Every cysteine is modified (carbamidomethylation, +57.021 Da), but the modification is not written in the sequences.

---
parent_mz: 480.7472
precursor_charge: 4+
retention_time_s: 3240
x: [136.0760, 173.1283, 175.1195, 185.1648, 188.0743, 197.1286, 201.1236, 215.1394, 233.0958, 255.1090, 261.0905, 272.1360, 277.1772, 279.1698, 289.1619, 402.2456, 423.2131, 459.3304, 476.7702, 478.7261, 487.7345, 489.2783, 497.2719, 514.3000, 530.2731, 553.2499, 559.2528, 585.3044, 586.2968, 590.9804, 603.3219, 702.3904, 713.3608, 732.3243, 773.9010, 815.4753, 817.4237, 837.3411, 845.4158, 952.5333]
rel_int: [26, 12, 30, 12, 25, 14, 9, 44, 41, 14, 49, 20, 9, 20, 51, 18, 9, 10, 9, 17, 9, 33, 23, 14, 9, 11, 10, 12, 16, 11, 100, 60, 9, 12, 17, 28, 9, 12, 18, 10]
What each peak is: 175.1195 = y1 | 289.1619 = y2 | 402.2456 = y3 | 489.2783 = y4 | 603.3219 = y5 | 702.3904 = y6 | 815.4753 = y7 | 952.5333 = y8 | 476.7702 = y8(2+) | 773.9010 = y13(2+) | 261.0905 = b2 | 553.2499 = b9(2+) | 272.1360 = y2-NH3 | 586.2968 = y5-NH3 | 233.0958 = a2 | 173.1283 = LS-CO internal | 201.1236 = LS internal | 530.2731 = KTYH internal | 136.0760 = Y immonium
Candidate: MELSDKTYHLVNSINR [0.99]
PTMs: none | Molecular formula: C82H134N24O27S | Theoretical neutral mass: 1918.9571 Da | Precursor error: +1.4 ppm | Matched intensity: 64% | Backbone bonds with an ion: 10 of 15 | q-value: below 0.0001 | Protein's organism: Paracoccus denitrificans

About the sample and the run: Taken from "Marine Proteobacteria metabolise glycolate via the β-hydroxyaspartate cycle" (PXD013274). The sample was taken from Paracoccus denitrificans PD1222. Experimental condition: strain: PD1222; material: cells; time: mid-exponential phase; extract: SDS lysate, tryptic peptides (SP3). Enzymatic digestion was performed using trypsin. What were the spectra measured on? Q Exactive.